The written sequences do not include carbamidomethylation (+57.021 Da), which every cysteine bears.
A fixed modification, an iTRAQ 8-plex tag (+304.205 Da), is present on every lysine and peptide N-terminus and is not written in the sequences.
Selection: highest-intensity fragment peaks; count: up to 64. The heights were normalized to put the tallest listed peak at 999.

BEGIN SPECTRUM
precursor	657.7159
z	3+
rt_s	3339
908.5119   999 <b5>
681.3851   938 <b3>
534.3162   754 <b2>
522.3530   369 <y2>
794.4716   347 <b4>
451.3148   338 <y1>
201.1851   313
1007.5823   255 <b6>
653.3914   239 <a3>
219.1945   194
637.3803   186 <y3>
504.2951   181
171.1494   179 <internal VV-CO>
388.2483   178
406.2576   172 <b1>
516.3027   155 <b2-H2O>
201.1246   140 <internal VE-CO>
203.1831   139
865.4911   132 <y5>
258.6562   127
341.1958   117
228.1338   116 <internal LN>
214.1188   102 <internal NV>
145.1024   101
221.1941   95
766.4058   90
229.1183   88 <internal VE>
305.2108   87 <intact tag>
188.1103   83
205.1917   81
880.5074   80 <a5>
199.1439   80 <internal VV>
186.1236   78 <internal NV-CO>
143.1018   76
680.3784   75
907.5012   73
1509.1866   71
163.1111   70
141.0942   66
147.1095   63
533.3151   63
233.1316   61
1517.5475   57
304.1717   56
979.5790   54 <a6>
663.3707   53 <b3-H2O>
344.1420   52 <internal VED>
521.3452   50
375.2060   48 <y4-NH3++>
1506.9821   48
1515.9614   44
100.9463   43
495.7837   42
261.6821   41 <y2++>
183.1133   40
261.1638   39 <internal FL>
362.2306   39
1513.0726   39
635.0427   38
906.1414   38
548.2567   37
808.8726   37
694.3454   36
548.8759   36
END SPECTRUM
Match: TQFLNVVVEDAK
Estimated confidence: 99%
Runners-up: n/a
Molecular formula: C75[13C]14H147N21[15N]2O26 | Theoretical neutral mass: 1970.1298 Da | Precursor error: -2.0 ppm | Share of listed intensity explained: 67% | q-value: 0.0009 | Residues whose order the peaks leave open: V8-E9

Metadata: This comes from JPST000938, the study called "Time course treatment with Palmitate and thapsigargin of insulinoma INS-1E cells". In terms of species, the sample is from Rattus rattus. Recorded for this sample: material: INS-1E insulinoma cells; strain: INS-1E. Proteins were digested with trypsin. Instrument: LTQ Orbitrap Velos (fragmentation by HCD).